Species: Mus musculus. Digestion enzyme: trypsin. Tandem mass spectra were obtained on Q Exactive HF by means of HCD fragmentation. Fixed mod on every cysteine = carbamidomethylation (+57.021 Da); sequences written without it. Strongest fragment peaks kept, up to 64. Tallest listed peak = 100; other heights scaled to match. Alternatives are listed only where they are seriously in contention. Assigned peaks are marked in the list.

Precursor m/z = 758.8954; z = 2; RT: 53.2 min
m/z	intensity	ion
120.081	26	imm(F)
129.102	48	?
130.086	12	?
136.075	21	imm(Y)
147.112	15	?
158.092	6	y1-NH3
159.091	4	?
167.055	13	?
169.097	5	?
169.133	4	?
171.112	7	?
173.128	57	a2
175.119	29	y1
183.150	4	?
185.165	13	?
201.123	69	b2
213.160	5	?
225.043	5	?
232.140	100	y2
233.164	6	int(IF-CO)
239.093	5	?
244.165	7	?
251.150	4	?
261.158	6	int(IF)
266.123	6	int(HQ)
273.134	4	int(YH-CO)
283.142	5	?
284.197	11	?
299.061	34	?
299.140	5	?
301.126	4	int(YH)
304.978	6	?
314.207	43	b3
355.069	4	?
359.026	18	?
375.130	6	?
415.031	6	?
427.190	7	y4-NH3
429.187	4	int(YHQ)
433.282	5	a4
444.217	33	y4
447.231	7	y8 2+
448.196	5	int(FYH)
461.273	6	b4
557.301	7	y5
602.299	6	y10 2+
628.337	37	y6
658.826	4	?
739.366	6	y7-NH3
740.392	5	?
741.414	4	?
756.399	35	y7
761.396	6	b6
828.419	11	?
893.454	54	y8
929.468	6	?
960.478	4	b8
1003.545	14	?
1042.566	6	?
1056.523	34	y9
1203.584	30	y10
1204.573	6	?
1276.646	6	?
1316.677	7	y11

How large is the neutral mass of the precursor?
The calculation (m/z − 1.00728) × 2 returns 1515.776 Da.

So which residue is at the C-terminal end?
The residue is arginine (R).

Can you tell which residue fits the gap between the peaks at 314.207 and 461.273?
Delta = 147.066; match: phenylalanine (F) (residue mass 147.068).

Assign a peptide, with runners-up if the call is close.
SIIFYHQALPDGR
Estimated probability: 0.99
Not ruled out: none in contention

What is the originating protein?
Centrosome-associated protein ALMS1 (Alms1, Q8K4E0), residues 913 to 925.

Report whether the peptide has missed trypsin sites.
Zero missed sites.